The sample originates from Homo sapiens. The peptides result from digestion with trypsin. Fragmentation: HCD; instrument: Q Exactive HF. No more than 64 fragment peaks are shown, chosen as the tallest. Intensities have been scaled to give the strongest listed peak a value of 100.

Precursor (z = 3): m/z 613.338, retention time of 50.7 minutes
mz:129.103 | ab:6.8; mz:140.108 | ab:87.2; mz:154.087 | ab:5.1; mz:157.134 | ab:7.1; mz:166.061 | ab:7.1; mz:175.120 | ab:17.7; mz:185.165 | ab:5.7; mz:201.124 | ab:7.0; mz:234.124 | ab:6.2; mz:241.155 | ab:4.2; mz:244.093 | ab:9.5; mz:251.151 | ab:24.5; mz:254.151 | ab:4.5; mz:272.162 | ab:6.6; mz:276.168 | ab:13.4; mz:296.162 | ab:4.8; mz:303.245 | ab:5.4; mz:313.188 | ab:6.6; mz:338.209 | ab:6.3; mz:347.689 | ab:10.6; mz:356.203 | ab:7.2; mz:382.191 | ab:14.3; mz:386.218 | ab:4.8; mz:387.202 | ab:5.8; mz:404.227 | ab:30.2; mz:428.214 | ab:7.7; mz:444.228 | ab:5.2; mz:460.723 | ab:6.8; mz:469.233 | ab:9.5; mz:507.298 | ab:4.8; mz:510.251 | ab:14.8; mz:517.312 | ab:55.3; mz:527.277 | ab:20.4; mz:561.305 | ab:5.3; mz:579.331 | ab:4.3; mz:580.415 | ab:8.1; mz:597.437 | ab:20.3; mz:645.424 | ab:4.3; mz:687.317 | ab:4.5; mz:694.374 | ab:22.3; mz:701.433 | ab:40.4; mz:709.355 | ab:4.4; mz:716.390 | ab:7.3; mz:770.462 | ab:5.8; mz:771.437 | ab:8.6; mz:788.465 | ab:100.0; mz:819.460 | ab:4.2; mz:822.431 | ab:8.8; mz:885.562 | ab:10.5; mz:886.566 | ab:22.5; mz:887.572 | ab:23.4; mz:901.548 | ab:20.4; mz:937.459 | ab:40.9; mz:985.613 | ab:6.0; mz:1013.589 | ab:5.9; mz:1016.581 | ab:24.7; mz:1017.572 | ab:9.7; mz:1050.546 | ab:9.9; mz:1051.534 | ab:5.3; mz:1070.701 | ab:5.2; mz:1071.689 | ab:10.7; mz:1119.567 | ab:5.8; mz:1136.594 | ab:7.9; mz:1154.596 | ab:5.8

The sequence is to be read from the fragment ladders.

Precursor m/z = 613.338, charge = 3+, neutral mass = 1836.992 Da.

Series: y; read from: C-terminus; start: water plus a proton (19.018):
y1 175.120: +156.102 = R
y2 276.168: +101.048 = T
y3 404.227: +128.059 = Q
y4 517.312: +113.085 = L/I
y 701.433: +184.121 = maybe A + L/I; order not shown
y 788.465: +87.032 = S
y 901.548: +113.083 = L/I
y 1016.581: +115.033 = D
What is left from the last y ion to MH+: 821.42 = an unread stretch

b series, read from the N-terminus, starting from a proton (1.007):
b2 251.151: +250.144 = maybe H + L/I; order not shown
b3 382.191: +131.040 = M
b4 510.251: +128.060 = Q
b 694.374: +184.123 = maybe A + L/I; order not shown
b 822.431: +128.057 = Q
b 937.459: +115.028 = D
b 1050.546: +113.087 = L/I

The steps fix [gap 250.144]MQ[gap 184.123]QDLS[gap 184.121]LQTR, where a mass stands for residues that they leave open. I and L are not distinguished.

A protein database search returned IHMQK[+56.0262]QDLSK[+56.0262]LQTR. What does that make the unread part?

250.144 Da is IH, whose residues add up to 250.143.
184.123 Da is K[+56.0262], whose residues add up to 184.121.
184.121 Da is K[+56.0262], whose residues add up to 184.121.
Calculated mass 1836.988 Da; observed 1836.992 Da.

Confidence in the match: 90%
Ions assigned:
788.465	y6
517.312	y4
937.459	b7
701.433	y5
404.227	y3
1016.581	y8
251.151	b2
694.374	b5
901.548	y7
175.120	y1
510.251	b4
382.191	b3
276.168	y2
347.689	b5++
1050.546	b8
244.093	QD internal
469.233	b7++
822.431	b6
771.437	y6-NH3
428.214	K[+56.0262]QD internal
201.124	LS internal
460.723	b7-NH3++
272.162	SK[+56.0262] internal
313.188	QK[+56.0262] internal
387.202	y3-NH3
770.462	y6-H2O
1119.567	b9-H2O
444.228	MQK[+56.0262] internal
386.218	y3-H2O
254.151	SK[+56.0262]-H2O internal